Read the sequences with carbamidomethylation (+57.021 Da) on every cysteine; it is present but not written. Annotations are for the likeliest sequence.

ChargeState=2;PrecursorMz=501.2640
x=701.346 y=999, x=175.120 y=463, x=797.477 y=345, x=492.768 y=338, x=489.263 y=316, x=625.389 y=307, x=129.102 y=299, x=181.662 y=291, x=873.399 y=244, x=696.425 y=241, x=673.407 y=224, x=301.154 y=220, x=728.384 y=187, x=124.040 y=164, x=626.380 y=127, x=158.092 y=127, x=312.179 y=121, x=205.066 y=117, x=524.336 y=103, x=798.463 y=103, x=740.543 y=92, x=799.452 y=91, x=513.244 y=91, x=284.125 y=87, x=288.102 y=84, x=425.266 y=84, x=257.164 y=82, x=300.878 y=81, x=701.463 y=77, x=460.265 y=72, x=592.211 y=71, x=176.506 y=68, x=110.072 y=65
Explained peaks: 175.120 y1 +R, 312.179 y2 +H, 425.266 y3 +I, 524.336 y4 +V, 625.389 y5 +T, 696.425 y6 +A, 797.477 y7 +T, 205.066 b2 +GM[Oxidation], 158.092 y1-17, 288.102 b3-18, 110.072 H immonium
Best hit: GM[Oxidation]TATVIHR (confidence 0.99)
Mods: oxidation on M2 | Formula: C41H72N14O13S | Calculated mass: 1000.5124 Da | Precursor error: +1.0 ppm | Share of listed intensity explained: 32% | Bond coverage: 7 of 8 | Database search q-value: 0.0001 | Source protein: Esterase/beta-lactamase LipL (lipL, P71778) | Residues: 92-100 | Observed mass: 1000.513 Da
Looks chimeric with: KGDPDWQR, charge 2, m/z 501.24; its peaks: 301.154 b3, 489.263 y3, 701.346 y5, 873.399 y7

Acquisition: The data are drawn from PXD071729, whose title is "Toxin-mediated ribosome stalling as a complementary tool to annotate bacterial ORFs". Sample: Mycobacterium tuberculosis H37Rv. Proteins were digested with trypsin. Data acquired on Orbitrap Eclipse.